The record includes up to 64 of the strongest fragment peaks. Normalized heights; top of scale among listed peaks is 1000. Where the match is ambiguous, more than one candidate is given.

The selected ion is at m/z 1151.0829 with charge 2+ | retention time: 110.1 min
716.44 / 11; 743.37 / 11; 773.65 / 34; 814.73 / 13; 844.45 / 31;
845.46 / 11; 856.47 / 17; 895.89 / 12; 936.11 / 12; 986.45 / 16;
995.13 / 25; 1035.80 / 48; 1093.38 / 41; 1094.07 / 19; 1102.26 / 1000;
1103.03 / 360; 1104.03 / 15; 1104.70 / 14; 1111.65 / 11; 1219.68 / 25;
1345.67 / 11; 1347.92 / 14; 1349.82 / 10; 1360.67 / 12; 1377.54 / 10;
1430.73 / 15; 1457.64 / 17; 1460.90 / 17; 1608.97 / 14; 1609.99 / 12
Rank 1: (ac)-GDQALS(ph)FLKDFLAGGIAAAVSK, 0.90
Modifications: acetylation on the N-terminus and phosphorylation on S6 | Molecular formula: C101H162N25O34P | Theoretical neutral mass: 2300.1454 Da | Cleavages seen: 3 of 21 | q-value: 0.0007 | From protein: ADP/ATP translocase 1 (Slc25a4, P48962) | Location: 2-23 | Measured neutral mass: 2300.151 Da
Peak annotations: {"y9": 773.65, "y10": 844.45, "y13": 1219.68, "y20-H3PO4²⁺": 995.13, "b7-H3PO4": 743.37, "b8-H3PO4": 856.47, "b13-H3PO4": 1430.73, "p-H3PO4²⁺": 1102.26, "y10 iso1": 845.46}

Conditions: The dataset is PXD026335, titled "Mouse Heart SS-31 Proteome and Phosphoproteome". This one is from Mus musculus. The sample: material: heart; extract: phosphopeptide enrichment (Fe-IMAC); method: LTQ Orbitrap Velos, CID ion trap MS/MS. enzyme=trypsin. Method used for fragmentation: CID. Fragment tolerance: 0.5 m/z.